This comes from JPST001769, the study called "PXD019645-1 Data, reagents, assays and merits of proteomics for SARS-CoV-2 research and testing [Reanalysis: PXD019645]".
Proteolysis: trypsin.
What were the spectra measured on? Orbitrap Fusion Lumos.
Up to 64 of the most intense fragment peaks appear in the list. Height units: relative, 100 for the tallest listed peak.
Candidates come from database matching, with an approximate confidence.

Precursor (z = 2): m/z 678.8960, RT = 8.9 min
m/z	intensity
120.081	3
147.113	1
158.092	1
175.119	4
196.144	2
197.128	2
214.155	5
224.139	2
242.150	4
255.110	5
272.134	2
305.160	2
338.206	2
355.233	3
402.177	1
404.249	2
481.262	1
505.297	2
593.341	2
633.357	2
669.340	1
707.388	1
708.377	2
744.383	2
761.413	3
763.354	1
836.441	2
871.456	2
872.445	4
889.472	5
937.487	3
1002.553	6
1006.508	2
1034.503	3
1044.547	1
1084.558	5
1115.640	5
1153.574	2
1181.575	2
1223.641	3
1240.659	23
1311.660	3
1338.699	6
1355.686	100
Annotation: 147.113: y1 +K | 404.249: y4 +SGL | 505.297: y5 +T | 633.357: y6 +Q | 761.413: y7 +Q | 889.472: y8 +Q | 1002.553: y9 +L | 1115.640: y10 +L | 242.150: b2 +QL | 355.233: b3 +L | 744.383: y7-NH3 | 871.456: y8-H2O | 872.445: y8-NH3 | 224.139: b2-H2O | 338.206: b3-NH3 | 214.155: a2
Best hit: QLLLQQQTSGLK
Confidence in the match: confident, 99%
Mods: none
Elemental formula: C59H105N17O19
Theoretical neutral mass: 1355.7773 Da
Precursor mass error: +0.1 ppm
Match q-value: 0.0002